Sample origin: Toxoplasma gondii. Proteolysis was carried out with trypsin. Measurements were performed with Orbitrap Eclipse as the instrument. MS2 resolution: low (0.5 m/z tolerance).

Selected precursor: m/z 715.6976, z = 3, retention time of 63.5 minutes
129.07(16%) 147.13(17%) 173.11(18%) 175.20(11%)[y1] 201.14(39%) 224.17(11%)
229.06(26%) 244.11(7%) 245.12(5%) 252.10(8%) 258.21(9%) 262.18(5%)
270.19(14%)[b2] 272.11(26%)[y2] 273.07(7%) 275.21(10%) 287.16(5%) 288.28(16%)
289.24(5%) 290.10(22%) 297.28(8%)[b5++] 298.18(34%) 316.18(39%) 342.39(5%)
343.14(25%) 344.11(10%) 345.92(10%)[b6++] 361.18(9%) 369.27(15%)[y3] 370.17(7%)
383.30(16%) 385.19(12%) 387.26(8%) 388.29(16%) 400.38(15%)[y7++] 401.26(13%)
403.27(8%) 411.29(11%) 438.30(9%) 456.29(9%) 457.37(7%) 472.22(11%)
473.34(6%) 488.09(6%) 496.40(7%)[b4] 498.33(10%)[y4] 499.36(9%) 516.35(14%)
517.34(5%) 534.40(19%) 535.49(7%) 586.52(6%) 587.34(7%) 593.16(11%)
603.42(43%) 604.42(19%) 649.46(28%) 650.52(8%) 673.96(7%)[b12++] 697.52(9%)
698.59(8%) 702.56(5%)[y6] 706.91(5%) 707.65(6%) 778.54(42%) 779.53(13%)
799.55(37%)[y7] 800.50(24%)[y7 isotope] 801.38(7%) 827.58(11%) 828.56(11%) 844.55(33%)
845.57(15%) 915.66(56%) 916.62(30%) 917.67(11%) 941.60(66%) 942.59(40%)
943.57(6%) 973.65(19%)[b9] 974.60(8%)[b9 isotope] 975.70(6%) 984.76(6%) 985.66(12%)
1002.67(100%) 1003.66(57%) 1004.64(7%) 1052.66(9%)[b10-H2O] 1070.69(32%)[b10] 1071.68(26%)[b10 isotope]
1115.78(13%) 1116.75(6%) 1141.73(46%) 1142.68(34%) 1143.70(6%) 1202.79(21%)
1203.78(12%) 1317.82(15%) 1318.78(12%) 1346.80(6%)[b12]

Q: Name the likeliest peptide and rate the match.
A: LREPPPPEGPFEPGFEPPR
Reliability: high
Alternatives: none close

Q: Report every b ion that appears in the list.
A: b2, b4, b5, b6, b9, b10 and b12.

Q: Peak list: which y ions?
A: y1, y2, y3, y4, y6 and y7.